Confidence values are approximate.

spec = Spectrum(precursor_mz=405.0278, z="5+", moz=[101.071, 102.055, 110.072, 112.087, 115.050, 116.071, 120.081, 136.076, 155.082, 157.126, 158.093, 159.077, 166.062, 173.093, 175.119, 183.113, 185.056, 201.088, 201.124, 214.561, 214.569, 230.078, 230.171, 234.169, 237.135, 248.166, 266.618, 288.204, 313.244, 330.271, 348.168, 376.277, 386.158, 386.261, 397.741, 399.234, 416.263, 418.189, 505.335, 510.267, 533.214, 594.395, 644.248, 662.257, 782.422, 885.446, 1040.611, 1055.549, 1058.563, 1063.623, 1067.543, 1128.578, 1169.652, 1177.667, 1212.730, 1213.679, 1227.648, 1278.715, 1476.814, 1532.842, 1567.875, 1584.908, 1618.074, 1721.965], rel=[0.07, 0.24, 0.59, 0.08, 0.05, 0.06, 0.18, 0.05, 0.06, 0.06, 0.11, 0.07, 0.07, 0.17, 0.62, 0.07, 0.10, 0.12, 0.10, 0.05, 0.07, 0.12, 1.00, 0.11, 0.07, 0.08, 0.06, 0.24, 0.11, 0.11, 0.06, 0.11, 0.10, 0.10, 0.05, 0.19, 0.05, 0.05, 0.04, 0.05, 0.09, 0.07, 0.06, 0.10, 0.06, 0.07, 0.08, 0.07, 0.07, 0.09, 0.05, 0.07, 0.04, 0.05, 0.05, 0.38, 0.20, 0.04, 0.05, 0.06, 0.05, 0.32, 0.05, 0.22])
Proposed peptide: AEVHK[+229.1629]VSRPENEQLR, probability 99%
Mods: a TMT 6/10/11-plex tag on K5
Monoisotopic mass: 2020.1017 Da
Mass error: +0.5 ppm
Share of listed intensity explained: 57%
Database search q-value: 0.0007
Protein match: Protein LSM14 homolog A (LSM14A, Q8ND56)
Residues: 239-253
Species: Homo sapiens
Order not shown by the fragments: A1-E2, S7-R8, P9-N11
Interpreted peaks:
- 101.071: imm(Q)
- 102.055: imm(E)
- 110.072: imm(H)
- 112.087: imm(R-NH3)
- 158.093: y1-NH3
- 173.093: a2
- 175.119: y1
- 201.088: b2
- 230.171: tag ion
- 288.204: y2
- 397.741: b5++
- 399.234: y3-NH3
- 416.263: y3
- 594.395: int VHK[+229.1629]
- 885.446: y7
- 1128.578: y9
- 1227.648: y10
- 1476.814: b11
- 1567.875: y11-NH3
- 1584.908: y11
- 1721.965: y12

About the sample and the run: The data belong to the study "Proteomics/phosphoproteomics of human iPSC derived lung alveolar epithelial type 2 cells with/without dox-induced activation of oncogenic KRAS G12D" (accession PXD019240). This one is from Homo sapiens. Sample details: strain: iPSC line with NKX2-1 GFP and SFTPC tdTomato reporters; material: iPSC-derived alveolar epithelial type 2 cells; genotype: doxycycline-inducible KRAS G12D in AAVS1; extract: whole proteome; tmt mix: doxycycline vs vehicle. enzyme=trypsin. The instrument was Q Exactive HF-X. Note that fragments of known charge are reported as if singly charged.